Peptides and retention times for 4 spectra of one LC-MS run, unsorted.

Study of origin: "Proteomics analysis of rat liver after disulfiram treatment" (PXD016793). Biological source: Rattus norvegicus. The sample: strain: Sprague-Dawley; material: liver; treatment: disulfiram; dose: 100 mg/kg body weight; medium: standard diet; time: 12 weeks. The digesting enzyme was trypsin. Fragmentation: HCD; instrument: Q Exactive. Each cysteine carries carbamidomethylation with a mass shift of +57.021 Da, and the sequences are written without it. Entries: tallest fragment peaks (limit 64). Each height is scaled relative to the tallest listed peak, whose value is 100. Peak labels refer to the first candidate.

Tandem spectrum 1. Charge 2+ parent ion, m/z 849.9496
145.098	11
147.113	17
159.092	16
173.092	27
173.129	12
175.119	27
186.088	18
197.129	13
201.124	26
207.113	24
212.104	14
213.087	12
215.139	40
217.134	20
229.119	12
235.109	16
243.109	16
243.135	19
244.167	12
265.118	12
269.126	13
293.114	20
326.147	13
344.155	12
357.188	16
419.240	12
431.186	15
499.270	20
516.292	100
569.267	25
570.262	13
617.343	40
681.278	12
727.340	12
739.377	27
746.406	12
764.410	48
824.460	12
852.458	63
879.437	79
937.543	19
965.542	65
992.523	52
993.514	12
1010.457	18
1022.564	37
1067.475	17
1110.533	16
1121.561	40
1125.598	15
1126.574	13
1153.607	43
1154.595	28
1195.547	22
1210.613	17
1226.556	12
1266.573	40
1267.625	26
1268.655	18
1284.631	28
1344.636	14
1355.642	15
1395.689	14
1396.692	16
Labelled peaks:
173.092: a2
243.109: int GGQ
344.155: int GGQT
357.188: b3
569.267: b5
739.377: b7
824.460: a8
852.458: b8
937.543: a9
965.542: b9
1022.564: b10
1153.607: b11
1210.613: b12
1395.689: b14
1396.692: b14 M+1
Assignment: AERPDGLILGMGGQTAL, probability 0.99
Eluted at 121.0 min

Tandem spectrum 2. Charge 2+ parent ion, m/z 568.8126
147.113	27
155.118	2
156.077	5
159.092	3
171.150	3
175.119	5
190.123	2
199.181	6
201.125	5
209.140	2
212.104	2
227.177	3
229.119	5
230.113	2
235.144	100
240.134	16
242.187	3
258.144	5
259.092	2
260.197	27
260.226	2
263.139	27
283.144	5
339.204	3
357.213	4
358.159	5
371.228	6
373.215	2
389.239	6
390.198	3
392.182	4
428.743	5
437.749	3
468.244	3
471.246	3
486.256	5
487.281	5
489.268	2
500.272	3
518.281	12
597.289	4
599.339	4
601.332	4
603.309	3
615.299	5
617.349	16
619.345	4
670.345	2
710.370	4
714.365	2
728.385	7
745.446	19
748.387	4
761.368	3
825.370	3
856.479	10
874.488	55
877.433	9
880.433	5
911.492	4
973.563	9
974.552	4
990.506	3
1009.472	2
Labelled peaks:
147.113: y1
201.125: int VE-CO
229.119: int VE
235.144: a2
240.134: int EK-H2O
242.187: y2-H2O
258.144: int EK
259.092: int EE
260.197: y2
263.139: b2
339.204: int VEK-H2O
357.213: int VEK
358.159: int VEE
371.228: y3-H2O
389.239: y3
392.182: b3
428.743: y7-H2O^2
437.749: y7^2
471.246: int VEEL
486.256: int EKVE
487.281: y8^2
500.272: y4-H2O
518.281: y4
599.339: y5-H2O
601.332: b5-H2O
617.349: y5
619.345: b5
745.446: y6
748.387: b6
856.479: y7-H2O
874.488: y7
877.433: b7
973.563: y8
990.506: b8
Assignment: YVEKVEELK, probability 0.99
Eluted at 60.7 min

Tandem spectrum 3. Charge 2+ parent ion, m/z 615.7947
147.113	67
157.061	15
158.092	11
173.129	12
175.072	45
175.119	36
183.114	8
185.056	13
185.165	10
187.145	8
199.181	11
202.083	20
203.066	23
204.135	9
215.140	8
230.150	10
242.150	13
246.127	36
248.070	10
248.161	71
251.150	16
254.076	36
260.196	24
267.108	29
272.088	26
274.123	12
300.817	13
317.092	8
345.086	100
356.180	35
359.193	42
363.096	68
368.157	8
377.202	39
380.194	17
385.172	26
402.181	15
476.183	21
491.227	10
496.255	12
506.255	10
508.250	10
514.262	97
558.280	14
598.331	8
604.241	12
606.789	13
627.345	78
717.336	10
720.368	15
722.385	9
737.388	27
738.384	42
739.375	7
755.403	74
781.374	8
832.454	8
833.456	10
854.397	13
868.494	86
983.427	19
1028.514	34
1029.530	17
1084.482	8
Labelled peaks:
147.113: y1
175.072: a2
185.056: b2-H2O
203.066: b2
230.150: y2-H2O
242.150: int LQ
246.127: int CL-CO
248.070: int SC
248.161: y2
251.150: int LH
267.108: int HE
274.123: int CL
345.086: b3-H2O
359.193: y3-H2O
363.096: b3
368.157: int HET
377.202: y3
380.194: int LHE
402.181: int CLQ
476.183: b4
496.255: y4-H2O
506.255: y8-NH3^2
508.250: int QLHE
514.262: y4
558.280: y9^2
604.241: b5
606.789: precursor-H2O^2
627.345: y5
717.336: b6
737.388: y6-H2O
738.384: y6-NH3
755.403: y6
854.397: b7
868.494: y7
983.427: b8
1028.514: y8
1084.482: b9
Assignment: DSCLQLHETK, probability 0.99
Eluted at 76.1 min

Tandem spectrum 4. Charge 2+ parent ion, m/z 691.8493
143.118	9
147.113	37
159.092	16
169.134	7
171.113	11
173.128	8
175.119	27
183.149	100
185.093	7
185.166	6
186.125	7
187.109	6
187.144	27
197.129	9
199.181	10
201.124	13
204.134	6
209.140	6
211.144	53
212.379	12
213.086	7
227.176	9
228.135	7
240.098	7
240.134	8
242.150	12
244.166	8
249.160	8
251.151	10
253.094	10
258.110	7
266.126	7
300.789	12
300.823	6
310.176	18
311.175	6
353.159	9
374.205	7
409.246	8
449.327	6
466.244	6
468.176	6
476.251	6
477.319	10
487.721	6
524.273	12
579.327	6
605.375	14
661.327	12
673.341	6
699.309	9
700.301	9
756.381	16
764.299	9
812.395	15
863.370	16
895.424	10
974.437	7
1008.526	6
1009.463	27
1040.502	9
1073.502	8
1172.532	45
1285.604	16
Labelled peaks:
147.113: y1
183.149: a2
211.144: b2
253.094: int HD
310.176: y2
374.205: b3
409.246: y3
487.721: b8^2
524.273: y4
661.327: y5
895.424: y7
974.437: b8
1009.463: y8
1073.502: b9
1172.532: y9
1285.604: y10
Assignment: PLYNSFHDVYK, probability 0.90
Eluted at 103.7 min